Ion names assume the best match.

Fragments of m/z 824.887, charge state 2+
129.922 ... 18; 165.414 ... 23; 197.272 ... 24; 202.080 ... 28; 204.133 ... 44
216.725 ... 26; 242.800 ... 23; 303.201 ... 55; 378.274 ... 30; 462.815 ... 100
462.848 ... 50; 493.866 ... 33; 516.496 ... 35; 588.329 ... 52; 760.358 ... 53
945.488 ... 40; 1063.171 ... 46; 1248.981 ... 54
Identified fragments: 204.133 is y2 +GK | 303.201 is y3 +V | 588.329 is y6 +EGV | 945.488 is y9 +EEV | 202.080 is b2 +SN
Call: SNGTTDQEEVEGVVGK - 0.90
Modified residues: none; Chemical formula: C66H109N19O30; Calculated mass: 1647.7588 Da; Cleavages seen: 5 of 15; Observed mass: 1647.759 Da

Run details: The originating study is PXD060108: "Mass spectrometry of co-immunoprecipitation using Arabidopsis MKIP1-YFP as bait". Sample: Arabidopsis thaliana. Conditions of this sample: strain: Col-0; extract: anti-YFP co-immunoprecipitate. Protein cleavage by trypsin. Run on Q Exactive. Multiply charged fragments may be listed at their singly charged m/z, since the data were charge-deconvoluted.